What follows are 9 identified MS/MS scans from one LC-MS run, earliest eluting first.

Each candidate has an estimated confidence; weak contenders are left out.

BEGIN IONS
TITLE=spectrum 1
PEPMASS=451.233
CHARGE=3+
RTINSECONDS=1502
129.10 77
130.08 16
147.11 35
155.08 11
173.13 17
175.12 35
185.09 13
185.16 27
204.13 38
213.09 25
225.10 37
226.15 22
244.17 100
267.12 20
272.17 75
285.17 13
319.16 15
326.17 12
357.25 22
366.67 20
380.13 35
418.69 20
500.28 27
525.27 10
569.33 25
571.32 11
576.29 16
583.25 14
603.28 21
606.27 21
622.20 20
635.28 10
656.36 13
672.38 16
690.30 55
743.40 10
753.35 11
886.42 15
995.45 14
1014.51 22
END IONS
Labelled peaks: 147.11 y1 +K; 244.17 y2 +P; 357.25 y3 +L; 576.29 y10^2; 995.45 b9; 129.10 y1-H2O; 130.08 y1-NH3; 226.15 y2-H2O; 656.36 y6-CH4SO; 173.13 a2; 326.17 internal-DLP
Possible identities:
- TVFNLGTM[+15.9949]DLPK - 90%
Share of listed intensity explained: 34%; Cleavages seen: 4 of 11; Neutral mass: 1350.677 Da

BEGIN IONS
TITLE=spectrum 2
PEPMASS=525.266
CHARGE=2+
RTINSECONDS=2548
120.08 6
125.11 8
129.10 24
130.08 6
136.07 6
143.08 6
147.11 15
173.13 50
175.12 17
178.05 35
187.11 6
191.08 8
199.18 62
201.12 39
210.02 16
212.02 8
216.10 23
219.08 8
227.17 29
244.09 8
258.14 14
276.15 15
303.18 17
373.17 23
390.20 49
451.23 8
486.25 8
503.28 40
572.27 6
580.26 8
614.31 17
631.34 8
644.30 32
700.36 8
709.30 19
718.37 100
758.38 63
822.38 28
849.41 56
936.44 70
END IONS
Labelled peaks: 147.11 y1 +K; 276.15 y2 +E; 390.20 y3 +N; 503.28 y4 +L; 631.34 y5 +Q; 718.37 y6 +S; 849.41 y7 +M; 936.44 y8 +S; 201.12 b2 +LS; 129.10 y1-H2O; 130.08 y1-NH3; 258.14 y2-H2O; 373.17 y3-NH3; 486.25 y4-NH3; 614.31 y5-NH3; 700.36 y6-H2O; 173.13 a2; 191.08 internal-SM-CO; 216.10 internal-SQ; 219.08 internal-SM; 244.09 internal-NE
Possible identities:
- LSMSQLNEK - 99%
Share of listed intensity explained: 61%; Cleavages seen: 8 of 8; Organism: Mus musculus; Neutral mass: 1048.517 Da

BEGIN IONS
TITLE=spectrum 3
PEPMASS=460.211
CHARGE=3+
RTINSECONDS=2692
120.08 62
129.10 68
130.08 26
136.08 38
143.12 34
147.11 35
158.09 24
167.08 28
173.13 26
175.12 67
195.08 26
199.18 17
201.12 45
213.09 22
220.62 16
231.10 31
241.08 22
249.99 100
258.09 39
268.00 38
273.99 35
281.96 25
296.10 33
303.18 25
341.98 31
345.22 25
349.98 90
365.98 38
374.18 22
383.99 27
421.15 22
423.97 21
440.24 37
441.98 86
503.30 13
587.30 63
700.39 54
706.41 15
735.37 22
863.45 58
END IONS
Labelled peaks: 175.12 y1 +R; 303.18 y2 +Q; 440.24 y3 +H; 220.62 y3^2; 587.30 y4 +F; 700.39 y5 +I; 863.45 y6 +Y; 374.18 y8^3 +PC[+57.0215]; 158.09 y1-NH3; 241.08 b2-H2O; 231.10 a2; 421.15 internal-PC[+57.0215]Y; 120.08 imm(F); 136.08 imm(Y)
Possible identities:
- EEPC[+57.0215]YIFHQR - 99%
Share of listed intensity explained: 36%; Cleavages seen: 7 of 9; Organism: Mus musculus; Neutral mass: 1377.611 Da

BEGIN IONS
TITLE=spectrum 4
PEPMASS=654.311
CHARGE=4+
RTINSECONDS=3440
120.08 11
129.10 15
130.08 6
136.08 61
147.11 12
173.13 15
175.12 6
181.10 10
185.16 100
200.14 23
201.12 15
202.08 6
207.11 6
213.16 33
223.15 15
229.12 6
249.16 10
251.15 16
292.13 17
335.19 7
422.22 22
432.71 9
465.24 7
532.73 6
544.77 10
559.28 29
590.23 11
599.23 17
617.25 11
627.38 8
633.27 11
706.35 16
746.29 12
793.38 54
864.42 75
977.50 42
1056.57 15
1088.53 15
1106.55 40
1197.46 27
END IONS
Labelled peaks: 147.11 y1 +K; 335.19 y3 +TS; 422.22 y4 +S; 559.28 y5 +H; 706.35 y6 +F; 793.38 y7 +S; 864.42 y8 +A; 432.71 y8^2; 977.50 y9 +L; 1106.55 y10 +E; 213.16 b2 +VL; 129.10 y1-H2O; 130.08 y1-NH3; 1088.53 y10-H2O; 544.77 y10-H2O^2; 185.16 a2; 201.12 internal-VE-CO; 202.08 internal-SN; 229.12 internal-VE; 292.13 internal-YQ; 120.08 imm(F); 136.08 imm(Y)
Possible identities:
- VLYQMGHEYSSNVELASFHSTSK - 90%
Share of listed intensity explained: 73%; Cleavages seen: 10 of 22; Organism: Mus musculus; Neutral mass: 2613.215 Da

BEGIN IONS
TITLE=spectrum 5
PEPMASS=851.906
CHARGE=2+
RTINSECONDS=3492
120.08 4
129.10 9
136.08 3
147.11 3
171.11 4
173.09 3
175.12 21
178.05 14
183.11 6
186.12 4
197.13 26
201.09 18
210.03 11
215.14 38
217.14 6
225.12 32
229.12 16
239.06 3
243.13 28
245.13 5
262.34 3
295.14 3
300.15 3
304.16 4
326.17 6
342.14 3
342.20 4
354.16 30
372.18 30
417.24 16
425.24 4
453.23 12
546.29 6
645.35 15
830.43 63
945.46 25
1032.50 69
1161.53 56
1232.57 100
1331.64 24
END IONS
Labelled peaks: 175.12 y1 +R; 304.16 y2 +E; 417.24 y3 +L; 546.29 y4 +E; 645.35 y5 +V; 830.43 y7 +GQ; 945.46 y8 +D; 1032.50 y9 +S; 1161.53 y10 +E; 1232.57 y11 +A; 1331.64 y12 +V; 243.13 b2 +EL; 372.18 b3 +E; 225.12 b2-H2O; 354.16 b3-H2O; 453.23 b4-H2O; 215.14 a2; 171.11 internal-VA; 229.12 internal-EV; 300.15 internal-EVA; 342.20 internal-LEV
Possible identities:
- ELEVAESDGQVELER - 99%
Share of listed intensity explained: 82%; Cleavages seen: 12 of 14; Organism: Mus musculus; Neutral mass: 1701.797 Da

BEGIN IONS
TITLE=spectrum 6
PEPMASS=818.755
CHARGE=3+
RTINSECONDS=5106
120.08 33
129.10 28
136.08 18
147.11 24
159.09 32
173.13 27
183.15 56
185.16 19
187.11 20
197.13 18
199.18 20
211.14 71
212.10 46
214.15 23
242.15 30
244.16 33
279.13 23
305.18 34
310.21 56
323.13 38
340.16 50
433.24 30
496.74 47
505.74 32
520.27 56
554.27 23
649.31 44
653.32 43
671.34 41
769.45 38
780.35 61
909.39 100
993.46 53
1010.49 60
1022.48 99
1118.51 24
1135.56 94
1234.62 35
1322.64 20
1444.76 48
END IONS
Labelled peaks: 147.11 y1 +K; 305.18 y3 +SA; 433.24 y5 +GA; 520.27 y6 +S; 649.31 y7 +E; 780.35 y8 +M; 909.39 y9 +E; 1022.48 y10 +L; 1135.56 y11 +I; 1234.62 y12 +V; 1444.76 y14 +PL; 242.15 b2 +QL; 671.34 b6; 1010.49 b9 +PNQ; 129.10 y1-H2O; 653.32 b6-H2O; 993.46 b9-NH3; 214.15 a2; 183.15 internal-PL-CO; 211.14 internal-PL; 212.10 internal-NP; 310.21 internal-PLV; 340.16 internal-PNQ
Possible identities:
- QLIDSNPNQPLVILEMESGASAK - 99%
Share of listed intensity explained: 72%; Cleavages seen: 13 of 22; Organism: Mus musculus; Neutral mass: 2453.243 Da

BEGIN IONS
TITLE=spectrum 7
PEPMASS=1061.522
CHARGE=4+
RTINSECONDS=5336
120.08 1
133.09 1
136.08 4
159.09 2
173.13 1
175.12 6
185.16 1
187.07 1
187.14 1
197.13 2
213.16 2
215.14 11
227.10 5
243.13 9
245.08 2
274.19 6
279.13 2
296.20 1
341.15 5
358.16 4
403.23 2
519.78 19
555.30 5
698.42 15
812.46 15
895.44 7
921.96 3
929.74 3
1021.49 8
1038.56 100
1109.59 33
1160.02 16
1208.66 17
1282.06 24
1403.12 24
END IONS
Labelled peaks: 175.12 y1 +R; 274.19 y2 +V; 403.23 y3 +E; 698.42 y6 +PVV; 812.46 y7 +N; 1038.56 y9 +PE; 519.78 y9^2; 1109.59 y10 +A; 555.30 y10^2; 1208.66 y11 +V; 243.13 b2 +LE; 358.16 b3 +D; 1403.12 b24-H2O^2; 215.14 a2; 185.16 internal-VL-CO; 187.07 internal-EG; 197.13 internal-PV; 213.16 internal-VL; 227.10 internal-PE; 245.08 internal-ED; 296.20 internal-PVV; 341.15 internal-PEN; 120.08 imm(F); 136.08 imm(Y)
Possible identities:
- LEDEGGYFC[+57.0215]QLYTEDTHHQIATLTVLVAPENPVVEVR - 90%
Share of listed intensity explained: 81%; Cleavages seen: 10 of 36; Organism: Mus musculus; Neutral mass: 4242.059 Da

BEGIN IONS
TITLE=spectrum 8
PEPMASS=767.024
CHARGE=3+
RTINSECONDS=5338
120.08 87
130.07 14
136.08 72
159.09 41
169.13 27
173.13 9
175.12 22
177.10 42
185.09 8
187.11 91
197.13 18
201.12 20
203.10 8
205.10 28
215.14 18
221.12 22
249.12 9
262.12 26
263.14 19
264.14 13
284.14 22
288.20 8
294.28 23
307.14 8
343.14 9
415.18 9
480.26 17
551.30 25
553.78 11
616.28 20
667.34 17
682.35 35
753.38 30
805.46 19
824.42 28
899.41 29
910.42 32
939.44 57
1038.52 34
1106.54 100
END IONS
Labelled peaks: 175.12 y1 +R; 667.34 y5; 910.42 y7 +NE; 1106.54 y9 +PV; 553.78 y9^2; 616.28 b6; 899.41 b8 +PW; 136.08 imm(Y); 159.09 imm(W)
Possible identities:
- C[+57.0215]GVALDPWMYPVNEELYSR - 90%
Share of listed intensity explained: 30%; Cleavages seen: 6 of 18; Organism: Mus musculus; Neutral mass: 2298.050 Da

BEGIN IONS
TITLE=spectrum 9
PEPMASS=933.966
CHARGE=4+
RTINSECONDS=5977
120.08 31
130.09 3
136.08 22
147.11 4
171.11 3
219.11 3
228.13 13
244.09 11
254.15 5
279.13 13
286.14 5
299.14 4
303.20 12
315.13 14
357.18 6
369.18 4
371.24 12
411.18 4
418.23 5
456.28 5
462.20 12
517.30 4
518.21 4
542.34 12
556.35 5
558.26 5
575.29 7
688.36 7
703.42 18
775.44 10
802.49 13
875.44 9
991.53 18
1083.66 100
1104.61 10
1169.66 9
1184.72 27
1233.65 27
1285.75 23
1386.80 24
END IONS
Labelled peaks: 371.24 y3 +PVR; 556.35 y5 +GK; 703.42 y6 +F; 802.49 y7 +V; 1083.66 y10 +PAL; 542.34 y10^2; 1184.72 y11 +T; 1285.75 y12 +T; 1386.80 y13 +T; 775.44 y14^2 +Y; 517.30 y14^3; 228.13 b2 +IN; 357.18 b3 +E; 575.29 b5 +AF; 688.36 b6 +I; 411.18 b4-NH3; 558.26 b5-NH3; 171.11 internal-AV; 219.11 internal-AF; 244.09 internal-NE; 286.14 internal-AVD; 315.13 internal-NEA; 462.20 internal-NEAF; 120.08 imm(F); 136.08 imm(Y)
Possible identities:
- INEAFIEMATTEDAQAAVDYYTTTPALVFGKPVR - 90%
Share of listed intensity explained: 75%; Cleavages seen: 13 of 33; Neutral mass: 3731.835 Da

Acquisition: The sample material stems from Mus musculus. Neural stem cells were derived from mouse fetuses of dams treated with Poly I:C (maternal immune stimulation) or saline. Cells were compared as undifferentiated NSCs and after 7 days of differentiation by proteomics and phosphoproteomics, to find protein and phosphorylation changes, notably in MAP proteins. Experimental condition: material: neural stem cell line from fetal forebrain. Protease used: trypsin. The mass spectrometer was Q Exactive.